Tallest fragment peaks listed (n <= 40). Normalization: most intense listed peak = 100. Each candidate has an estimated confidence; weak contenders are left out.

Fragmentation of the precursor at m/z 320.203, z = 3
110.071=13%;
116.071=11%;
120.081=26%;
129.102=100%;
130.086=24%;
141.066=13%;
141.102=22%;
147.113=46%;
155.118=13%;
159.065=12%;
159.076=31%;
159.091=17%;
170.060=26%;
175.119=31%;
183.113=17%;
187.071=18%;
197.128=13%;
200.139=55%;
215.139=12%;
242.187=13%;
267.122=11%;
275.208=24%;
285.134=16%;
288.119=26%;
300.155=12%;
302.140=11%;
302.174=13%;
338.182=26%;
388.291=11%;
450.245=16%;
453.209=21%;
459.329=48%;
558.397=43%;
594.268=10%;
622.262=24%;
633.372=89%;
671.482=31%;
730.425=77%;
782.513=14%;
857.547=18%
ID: TGEIVALKK
Conf.: 95%
Modifications: none; Elemental formula: C43H79N11O13; Bonds covered: 8 of 8; Precursor neutral mass: 957.587 Da
Assigned peaks: y1-H2O 129.10, y1-NH3 130.09, b2-H2O 141.07, y1 147.11, b2 159.08, y2 275.21, b3 288.12, internal GEI 300.16, y3 388.29, y4 459.33, y5 558.40, y6 671.48, y7-H2O 782.51, y8 857.55

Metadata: The origin of the sample is Nicotiana benthamiana. Digestion protease: trypsin. Processing: isotope clusters collapsed and converted to charge 1; other peaks left as measured.